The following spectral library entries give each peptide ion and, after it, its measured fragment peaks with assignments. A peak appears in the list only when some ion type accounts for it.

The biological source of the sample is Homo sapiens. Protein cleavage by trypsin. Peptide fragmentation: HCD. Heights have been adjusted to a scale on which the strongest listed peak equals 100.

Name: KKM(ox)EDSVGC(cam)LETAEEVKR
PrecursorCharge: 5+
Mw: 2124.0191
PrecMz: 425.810
mz: [102.055, 112.087, 129.102, 133.043, 175.118, 303.213, 321.681, 330.687, 366.205, 402.281, 416.731, 472.244, 481.247, 526.232, 531.324, 660.365, 731.398]
relInt: [97, 39, 100, 50, 97, 26, 27, 19, 38, 30, 85, 51, 25, 28, 39, 65, 31]
assignment: ["imm. E", "imm. R-NH3", "b2^2+", "imm. C(cam)", "y1", "y2", "y5-H2O^2+", "y5^2+", "y6^2+", "y3", "y7^2+", "y8-H2O^2+", "y8^2+", "b9^2+", "y4", "y5", "y6"]
Reliability: very high, 99%